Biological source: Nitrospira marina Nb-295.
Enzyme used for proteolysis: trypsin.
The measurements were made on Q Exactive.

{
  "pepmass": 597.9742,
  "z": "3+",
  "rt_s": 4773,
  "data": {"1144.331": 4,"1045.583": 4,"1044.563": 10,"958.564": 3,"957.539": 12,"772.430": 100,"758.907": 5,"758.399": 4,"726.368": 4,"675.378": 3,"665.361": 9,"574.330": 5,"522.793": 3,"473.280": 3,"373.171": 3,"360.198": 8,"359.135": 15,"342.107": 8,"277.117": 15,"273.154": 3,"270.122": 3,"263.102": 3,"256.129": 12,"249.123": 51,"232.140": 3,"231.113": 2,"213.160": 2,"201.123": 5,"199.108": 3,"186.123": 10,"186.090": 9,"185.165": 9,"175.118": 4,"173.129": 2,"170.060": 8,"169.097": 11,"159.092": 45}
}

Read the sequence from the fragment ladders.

With m/z 597.9742 and charge 3+, the precursor has a neutral mass of 1790.901 Da.

The y-ion series, read from the C-terminus, with a start of 19.018 (water plus a proton):
y1 175.118: +156.100 = R
y2 232.140: +57.022 = G
y3 360.198: +128.058 = Q
y4 473.280: +113.082 = L/I
y5 574.330: +101.050 = T
y6 675.378: +101.048 = T
y7 772.430: +97.052 = P
y8 957.539: +185.109 = K(+57.02)
y9 1044.563: +87.024 = S
Final y -> MH+: 747.35 = an open gap

These steps get as far as [gap 747.35]SK(cam)PTTLQGR, leaving the gaps open. Any L could be I.

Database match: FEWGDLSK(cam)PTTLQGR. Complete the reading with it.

FEWGDL accounts for the 747.35 gap (calc. 747.323).
Total: 1790.895 Da calculated, 1790.901 Da from the precursor.

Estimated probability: 90%
Fragment matches: 772.430 y7, 249.123 a2, 159.092 imm W, 277.117 b2, 359.135 int(WGD), 957.539 y8, 1044.563 y9, 665.361 y12++, 360.198 y3, 201.123 int(LS), 574.330 y5, 758.907 y13++ iso1, 175.118 y1, 758.399 y13++, 373.171 int(GDLS), 199.108 int(PT), 675.378 y6, 522.793 y9++, 273.154 int(SK(cam)), 473.280 y4, 232.140 y2, 173.129 int(LS-CO)